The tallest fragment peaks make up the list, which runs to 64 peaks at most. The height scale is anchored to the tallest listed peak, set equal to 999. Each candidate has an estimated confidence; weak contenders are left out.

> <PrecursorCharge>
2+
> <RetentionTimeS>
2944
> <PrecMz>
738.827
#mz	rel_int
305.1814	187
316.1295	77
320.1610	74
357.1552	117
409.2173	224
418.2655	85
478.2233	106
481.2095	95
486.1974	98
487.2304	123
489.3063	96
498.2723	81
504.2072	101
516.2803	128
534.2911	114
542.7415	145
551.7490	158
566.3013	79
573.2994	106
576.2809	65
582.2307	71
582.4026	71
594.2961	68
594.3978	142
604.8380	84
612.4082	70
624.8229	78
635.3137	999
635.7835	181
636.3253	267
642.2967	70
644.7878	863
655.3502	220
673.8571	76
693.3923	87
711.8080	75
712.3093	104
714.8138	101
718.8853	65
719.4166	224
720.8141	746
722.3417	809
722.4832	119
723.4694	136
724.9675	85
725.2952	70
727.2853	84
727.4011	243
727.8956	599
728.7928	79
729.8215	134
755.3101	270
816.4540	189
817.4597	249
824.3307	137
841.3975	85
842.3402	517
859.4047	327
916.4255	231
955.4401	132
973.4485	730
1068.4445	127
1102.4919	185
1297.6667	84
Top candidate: STWEGGHSPEFSR
Est. probability: 0.99
Modified residues: none
Theoretical neutral mass: 1475.6430 Da
Backbone bonds with an ion: 8 of 12
Precursor neutral mass: 1475.639 Da
Residues whose order the peaks leave open: S1-T2, P9-E10, F11-R13
Ion assignments: internal-WE at 316.1295; b3-H2O+ at 357.1552; y3+ at 409.2173; y9-H2O++ at 478.2233; b4-H2O+ at 486.1974; y9++ at 487.2304; b4+ at 504.2072; y10-H2O++ at 542.7415; y10++ at 551.7490; y5+ at 635.3137; y11-H2O++ at 635.7835; y11++ at 644.7878; y6+ at 722.3417; prec-H2O++ at 729.8215; b7+ at 755.3101; b8-H2O+ at 824.3307; y7-H2O+ at 841.3975; b8+ at 842.3402; y7+ at 859.4047; y8+ at 916.4255; y9-H2O+ at 955.4401; y9+ at 973.4485; b10+ at 1068.4445; y10+ at 1102.4919

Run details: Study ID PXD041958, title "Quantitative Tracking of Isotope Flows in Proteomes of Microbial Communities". The sample: organism: acid mine drainage microbial community; material: biofilm; time: time point 0; setting: laboratory bioreactor, 40 °C, aerobic. The protein sample was treated with trypsin for digestion. Acquisition details: instrument LTQ Orbitrap Velos, fragmentation CID.